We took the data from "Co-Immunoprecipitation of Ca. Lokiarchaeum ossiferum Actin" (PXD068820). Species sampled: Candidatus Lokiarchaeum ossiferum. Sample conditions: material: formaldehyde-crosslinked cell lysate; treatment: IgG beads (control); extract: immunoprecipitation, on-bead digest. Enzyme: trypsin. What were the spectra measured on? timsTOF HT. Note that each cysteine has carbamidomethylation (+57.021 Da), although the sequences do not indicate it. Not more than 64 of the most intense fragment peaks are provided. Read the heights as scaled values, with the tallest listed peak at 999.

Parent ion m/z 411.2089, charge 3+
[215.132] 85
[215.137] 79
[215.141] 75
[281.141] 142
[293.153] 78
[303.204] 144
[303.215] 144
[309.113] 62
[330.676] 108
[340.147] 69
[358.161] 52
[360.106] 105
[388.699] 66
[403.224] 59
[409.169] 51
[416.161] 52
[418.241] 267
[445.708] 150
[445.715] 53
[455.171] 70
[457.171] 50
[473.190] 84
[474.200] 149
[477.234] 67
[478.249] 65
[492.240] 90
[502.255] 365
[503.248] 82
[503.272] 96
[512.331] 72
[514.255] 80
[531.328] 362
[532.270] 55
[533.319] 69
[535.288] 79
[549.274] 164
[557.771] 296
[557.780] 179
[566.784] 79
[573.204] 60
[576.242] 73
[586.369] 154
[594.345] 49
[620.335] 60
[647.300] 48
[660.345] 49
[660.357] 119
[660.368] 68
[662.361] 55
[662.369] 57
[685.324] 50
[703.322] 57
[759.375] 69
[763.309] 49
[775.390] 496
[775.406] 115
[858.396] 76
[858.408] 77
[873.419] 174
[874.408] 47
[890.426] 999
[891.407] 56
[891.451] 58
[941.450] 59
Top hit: VEIDDELDRK
Assignment confidence: 0.99
Calculated monoisotopic mass: 1230.6092 Da | Precursor mass error: -3.5 ppm | Cleavages seen: 8 of 9 | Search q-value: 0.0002 | Source protein: Myo-inositol 2-dehydrogenase (NEF87_004343, A0ABY6HX08) | Stretches of unproven order: R9-K10
What each peak is:
y2 303.215
y3 418.241
y4 531.328
y5 660.368
y6 775.390
y7 890.426
y7^2+ 445.715
y8^2+ 502.255
y9^2+ 566.784
y9-H2O^2+ 557.771
EID internal 358.161
DDE internal 360.106
EIDD internal 473.190